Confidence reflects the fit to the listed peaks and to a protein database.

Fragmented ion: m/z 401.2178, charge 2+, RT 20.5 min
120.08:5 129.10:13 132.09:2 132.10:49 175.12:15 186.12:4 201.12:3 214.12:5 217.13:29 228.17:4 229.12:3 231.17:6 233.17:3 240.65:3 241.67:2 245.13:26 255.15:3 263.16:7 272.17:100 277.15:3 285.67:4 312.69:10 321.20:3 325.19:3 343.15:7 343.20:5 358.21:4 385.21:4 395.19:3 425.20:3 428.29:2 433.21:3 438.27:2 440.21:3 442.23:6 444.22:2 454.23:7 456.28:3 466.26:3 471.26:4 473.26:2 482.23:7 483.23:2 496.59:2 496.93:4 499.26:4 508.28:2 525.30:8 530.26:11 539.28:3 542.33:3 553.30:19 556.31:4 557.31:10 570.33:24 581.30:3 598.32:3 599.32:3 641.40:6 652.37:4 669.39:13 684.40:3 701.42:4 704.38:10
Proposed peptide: PFIGDPR, probability 95%
Modifications: none
Theoretical neutral mass: 800.4181 Da
Intensity explained: 42%
Bonds covered: 5 of 6
Observed mass: 800.421 Da
Order not fixed by the main ion series: G4-D5
Fragment assignments: y2 (272.17) | a2 (217.13) | b2 (245.13) | y1 (175.12) | b5 (530.26) | y6 (704.38) | y5 (557.31) | imm. F (120.08) | b3 (358.21) | y2-NH3 (255.15) | internal FIGD (433.21) | y4 (444.22)

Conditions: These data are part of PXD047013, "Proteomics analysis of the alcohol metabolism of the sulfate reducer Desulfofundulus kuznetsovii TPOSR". The specimen is from Desulfofundulus sp. TPOSR. Sample conditions: strain: TPOSR (DSM 110707); genome: GCF_011393055.1; material: cells; time: mid-exponential phase. The protease here was trypsin. The instrument was Orbitrap Exploris 480, and the fragmentation method was HCD.